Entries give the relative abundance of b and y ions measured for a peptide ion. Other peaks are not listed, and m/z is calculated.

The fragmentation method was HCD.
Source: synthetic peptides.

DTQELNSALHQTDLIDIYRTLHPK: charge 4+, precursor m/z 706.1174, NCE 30
147.113 33 y(1)+
217.082 327 b(2)+
244.166 941 y(2)+
345.140 48 b(3)+
381.224 31 y(3)+
474.183 238 b(4)+
514.306 292 y(8)++
571.819 29 y(9)++
587.267 23 b(5)+
617.336 273 y(15)+++
628.362 39 y(10)++
655.030 135 y(16)+++
678.709 108 y(17)+++
684.904 153 y(11)++
707.720 351 y(18)+++
742.417 121 y(12)++
745.734 804 y(19)+++
783.429 999 y(20)+++
792.941 266 y(13)++
826.443 879 y(21)+++
856.970 297 y(14)++
869.129 222 y(22)+++
925.500 472 y(15)++
982.042 164 y(16)++
1017.560 113 y(17)++
1061.076 86 y(18)++
1118.098 256 y(19)++
1142.632 33 y(9)+

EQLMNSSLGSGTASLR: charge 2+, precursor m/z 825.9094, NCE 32
175.119 220 y(1)+
258.108 579 b(2)+
288.203 89 y(2)+
371.193 432 b(3)+
375.235 147 y(3)+
446.272 88 y(4)+
547.320 66 y(5)+
604.341 145 y(6)+
691.373 214 y(7)+
748.395 999 y(8)+
861.479 448 y(9)+
948.511 429 y(10)+
1035.543 619 y(11)+
1149.586 773 y(12)+
1280.626 561 y(13)+
1393.710 280 y(14)+

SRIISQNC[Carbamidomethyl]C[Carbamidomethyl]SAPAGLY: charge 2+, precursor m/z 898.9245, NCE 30
182.081 166 y(1)+
244.140 59 b(2)+
295.165 94 y(2)+
352.187 34 y(3)+
357.224 49 b(3)+
470.309 274 b(4)+
480.240 50 b(8)++
520.277 612 y(5)+
557.341 60 b(5)+
591.314 75 y(6)+
603.771 45 b(10)++
639.290 75 b(11)++
685.399 87 b(6)+
751.846 31 b(14)++
799.442 133 b(7)+
959.473 62 b(8)+
1119.503 77 b(9)+
1206.535 185 b(10)+
1277.573 999 b(11)+
1445.662 133 b(13)+
1502.684 153 b(14)+
1615.768 28 b(15)+

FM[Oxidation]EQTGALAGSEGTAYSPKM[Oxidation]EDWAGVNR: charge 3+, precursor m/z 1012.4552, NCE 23
175.119 40 y(1)+
289.162 43 y(2)+
295.111 758 b(2)+
424.154 361 b(3)+
445.252 40 y(4)+
516.289 28 y(5)+
552.212 375 b(4)+
653.260 265 b(5)+
659.814 148 y(11)++
702.368 210 y(6)+
703.330 220 y(12)++
710.281 81 b(6)+
781.319 208 b(7)+
784.862 73 y(13)++
817.395 24 y(7)+
820.380 76 y(14)++
870.904 36 y(15)++
894.403 226 b(8)+
899.415 142 y(16)++
946.438 20 y(8)+
965.440 227 b(9)+
1007.452 575 y(18)++
1022.461 43 b(10)+
1035.963 999 y(19)++
1071.481 959 y(20)++
1093.473 26 y(9)+
1128.024 634 y(21)++
1163.542 234 y(22)++
1167.499 19 b(22)++
1192.053 830 y(23)++
1242.577 700 y(24)++
1306.606 219 y(25)++
1318.621 64 y(11)+
1371.127 525 y(26)++
1405.653 50 y(12)+
1568.716 28 y(13)+